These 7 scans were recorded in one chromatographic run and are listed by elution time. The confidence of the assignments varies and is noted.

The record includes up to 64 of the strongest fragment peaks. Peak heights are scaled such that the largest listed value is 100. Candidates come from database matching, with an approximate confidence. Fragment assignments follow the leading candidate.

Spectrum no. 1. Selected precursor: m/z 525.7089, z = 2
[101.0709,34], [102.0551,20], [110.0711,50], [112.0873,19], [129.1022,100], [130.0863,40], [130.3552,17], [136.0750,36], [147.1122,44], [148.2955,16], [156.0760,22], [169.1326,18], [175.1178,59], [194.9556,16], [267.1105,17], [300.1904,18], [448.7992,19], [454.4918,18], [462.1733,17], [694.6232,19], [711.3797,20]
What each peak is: nothing assigned
Candidate: unassigned

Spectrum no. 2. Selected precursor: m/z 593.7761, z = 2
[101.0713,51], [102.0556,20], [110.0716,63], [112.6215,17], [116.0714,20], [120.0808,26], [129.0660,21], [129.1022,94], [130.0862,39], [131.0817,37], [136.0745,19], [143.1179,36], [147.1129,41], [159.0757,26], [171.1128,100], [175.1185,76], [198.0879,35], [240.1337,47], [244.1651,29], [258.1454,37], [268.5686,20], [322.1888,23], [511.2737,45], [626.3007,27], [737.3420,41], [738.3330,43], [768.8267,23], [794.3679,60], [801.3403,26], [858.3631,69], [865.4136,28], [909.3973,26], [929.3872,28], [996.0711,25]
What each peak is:
120.0808  imm(F)
129.1022  y1-18
130.0862  y1-17
143.1179  a2
147.1129  y1
171.1128  b2
240.1337  b3-18
258.1454  b3
737.3420  y7-64
794.3679  y8-64
801.3403  y7
858.3631  y8
929.3872  y9
Candidate: LGSAGGTDFSM(+15.99)K 0.80

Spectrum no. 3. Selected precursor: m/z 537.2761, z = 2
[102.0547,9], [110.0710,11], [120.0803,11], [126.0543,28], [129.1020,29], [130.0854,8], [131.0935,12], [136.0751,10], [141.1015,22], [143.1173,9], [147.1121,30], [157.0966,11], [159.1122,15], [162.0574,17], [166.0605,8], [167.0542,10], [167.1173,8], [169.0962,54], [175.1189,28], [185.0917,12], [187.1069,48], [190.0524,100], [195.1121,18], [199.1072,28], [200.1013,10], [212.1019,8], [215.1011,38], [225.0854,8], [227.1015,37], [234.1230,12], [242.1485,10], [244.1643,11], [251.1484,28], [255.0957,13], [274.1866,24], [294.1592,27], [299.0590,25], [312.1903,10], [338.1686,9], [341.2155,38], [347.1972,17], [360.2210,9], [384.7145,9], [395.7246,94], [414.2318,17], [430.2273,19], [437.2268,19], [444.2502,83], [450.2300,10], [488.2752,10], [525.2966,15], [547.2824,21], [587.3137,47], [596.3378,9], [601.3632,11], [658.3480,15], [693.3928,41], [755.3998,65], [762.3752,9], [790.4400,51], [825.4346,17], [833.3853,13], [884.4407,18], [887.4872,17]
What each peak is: nothing assigned
Candidate: unassigned

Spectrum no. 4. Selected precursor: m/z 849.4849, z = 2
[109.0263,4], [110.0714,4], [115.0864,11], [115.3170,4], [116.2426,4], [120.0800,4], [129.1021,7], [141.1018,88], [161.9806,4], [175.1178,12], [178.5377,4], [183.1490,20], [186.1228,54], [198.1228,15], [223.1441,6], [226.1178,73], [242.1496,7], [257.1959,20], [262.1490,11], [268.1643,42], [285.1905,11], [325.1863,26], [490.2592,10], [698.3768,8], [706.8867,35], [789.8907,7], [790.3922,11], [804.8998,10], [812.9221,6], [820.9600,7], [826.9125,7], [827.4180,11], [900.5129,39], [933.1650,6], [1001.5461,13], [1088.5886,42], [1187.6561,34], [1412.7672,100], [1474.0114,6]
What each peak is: nothing assigned
Candidate: unassigned

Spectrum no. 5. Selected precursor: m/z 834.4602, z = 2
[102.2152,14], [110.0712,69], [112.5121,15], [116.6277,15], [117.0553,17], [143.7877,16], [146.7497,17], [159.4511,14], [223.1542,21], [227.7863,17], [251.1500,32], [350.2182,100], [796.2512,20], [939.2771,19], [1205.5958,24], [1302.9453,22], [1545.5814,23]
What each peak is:
110.0712  imm(H)
223.1542  internal HI-28
251.1500  internal HI
350.2182  b3
1205.5958  y10
Candidate: IVHIANDLFLQEQK 0.55

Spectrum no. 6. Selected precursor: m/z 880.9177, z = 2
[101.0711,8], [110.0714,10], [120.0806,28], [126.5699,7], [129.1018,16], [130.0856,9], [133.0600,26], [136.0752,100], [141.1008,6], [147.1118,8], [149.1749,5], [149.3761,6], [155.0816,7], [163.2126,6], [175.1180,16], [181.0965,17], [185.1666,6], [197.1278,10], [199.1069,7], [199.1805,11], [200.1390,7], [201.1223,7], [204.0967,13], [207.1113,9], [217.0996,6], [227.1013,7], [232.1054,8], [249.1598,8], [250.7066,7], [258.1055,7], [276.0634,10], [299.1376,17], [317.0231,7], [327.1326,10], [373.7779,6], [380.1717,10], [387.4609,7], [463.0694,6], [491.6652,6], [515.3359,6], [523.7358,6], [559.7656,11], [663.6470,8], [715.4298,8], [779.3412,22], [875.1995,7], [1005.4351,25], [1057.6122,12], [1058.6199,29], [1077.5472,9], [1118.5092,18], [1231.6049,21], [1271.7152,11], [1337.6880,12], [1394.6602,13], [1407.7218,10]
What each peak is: nothing assigned
Candidate: unidentified

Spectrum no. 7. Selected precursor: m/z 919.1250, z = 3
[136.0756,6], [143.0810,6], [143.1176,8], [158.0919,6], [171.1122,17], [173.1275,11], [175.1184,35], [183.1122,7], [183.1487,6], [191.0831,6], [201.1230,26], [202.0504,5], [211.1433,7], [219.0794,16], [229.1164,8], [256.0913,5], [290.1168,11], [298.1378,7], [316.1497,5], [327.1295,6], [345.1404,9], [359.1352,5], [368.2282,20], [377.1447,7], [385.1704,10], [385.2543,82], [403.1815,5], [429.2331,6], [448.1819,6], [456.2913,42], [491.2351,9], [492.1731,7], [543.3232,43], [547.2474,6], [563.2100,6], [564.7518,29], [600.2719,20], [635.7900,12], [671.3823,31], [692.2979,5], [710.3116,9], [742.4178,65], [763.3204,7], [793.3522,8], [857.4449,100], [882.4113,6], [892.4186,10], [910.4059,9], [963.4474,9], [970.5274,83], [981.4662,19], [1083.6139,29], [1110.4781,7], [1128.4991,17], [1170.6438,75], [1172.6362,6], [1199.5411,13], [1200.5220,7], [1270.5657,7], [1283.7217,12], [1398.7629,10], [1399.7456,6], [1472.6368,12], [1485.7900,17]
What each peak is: nothing assigned
Candidate: unknown

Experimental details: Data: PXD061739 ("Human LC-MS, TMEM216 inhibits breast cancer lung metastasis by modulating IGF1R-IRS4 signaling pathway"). Biological source: Homo sapiens. Proteolysis was carried out with trypsin. Recorded with HCD fragmentation (instrument: Q Exactive).